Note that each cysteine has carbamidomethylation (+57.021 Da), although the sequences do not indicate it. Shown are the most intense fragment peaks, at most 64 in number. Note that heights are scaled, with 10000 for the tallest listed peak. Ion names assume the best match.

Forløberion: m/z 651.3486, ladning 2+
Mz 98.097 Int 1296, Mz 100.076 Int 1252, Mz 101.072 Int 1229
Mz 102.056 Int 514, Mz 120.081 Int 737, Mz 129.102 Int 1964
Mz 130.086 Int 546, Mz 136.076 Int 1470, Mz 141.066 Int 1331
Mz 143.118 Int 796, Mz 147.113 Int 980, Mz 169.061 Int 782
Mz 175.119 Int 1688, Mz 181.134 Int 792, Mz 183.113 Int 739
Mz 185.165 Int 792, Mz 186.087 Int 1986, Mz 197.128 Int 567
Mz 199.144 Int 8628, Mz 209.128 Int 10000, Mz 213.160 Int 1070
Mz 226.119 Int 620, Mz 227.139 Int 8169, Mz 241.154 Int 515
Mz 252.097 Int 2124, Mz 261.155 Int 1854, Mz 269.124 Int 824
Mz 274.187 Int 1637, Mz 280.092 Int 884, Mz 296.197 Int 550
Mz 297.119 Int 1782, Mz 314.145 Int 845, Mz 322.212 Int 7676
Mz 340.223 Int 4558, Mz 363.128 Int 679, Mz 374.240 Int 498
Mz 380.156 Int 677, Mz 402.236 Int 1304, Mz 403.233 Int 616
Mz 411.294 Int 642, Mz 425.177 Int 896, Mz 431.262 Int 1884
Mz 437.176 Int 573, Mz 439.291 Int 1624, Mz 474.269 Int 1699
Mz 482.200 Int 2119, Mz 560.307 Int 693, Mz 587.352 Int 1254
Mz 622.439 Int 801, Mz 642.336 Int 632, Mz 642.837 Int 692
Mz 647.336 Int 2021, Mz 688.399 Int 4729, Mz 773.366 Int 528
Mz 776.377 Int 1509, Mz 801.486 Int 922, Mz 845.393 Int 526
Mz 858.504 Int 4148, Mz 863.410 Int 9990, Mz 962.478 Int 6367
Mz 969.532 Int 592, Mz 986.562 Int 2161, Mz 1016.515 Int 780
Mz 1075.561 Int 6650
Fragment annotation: 147.113 is y1; 261.155 is y2; 374.240 is y3; 431.262 is y4; 560.307 is y5; 647.336 is y6; 776.377 is y7; 863.410 is y8; 962.478 is y9; 1075.561 is y10; 227.139 is b2; 340.223 is b3; 439.291 is b4; 129.102 is y1-H2O; 130.086 is y1-NH3; 845.393 is y8-H2O; 209.128 is b2-H2O; 322.212 is b3-H2O; 98.097 is a1; 199.144 is a2; 411.294 is a4; 642.837 is precursor-NH3++; 185.165 is int(LV-CO); 213.160 is int(LV); 102.056 is immonium E
Best hit: [+26.0157]-VTLVSESEGLNK (prob. 85%)
Calculated mass: 1300.6874 Da | Mass error: -3.7 ppm | Explained intensity: 63% | Cleavages seen: 10 of 11 | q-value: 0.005 | Precursor neutral mass: 1300.683 Da

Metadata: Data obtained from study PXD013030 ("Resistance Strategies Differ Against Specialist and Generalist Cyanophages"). Protease used: trypsin. Measured on Q Exactive (HCD).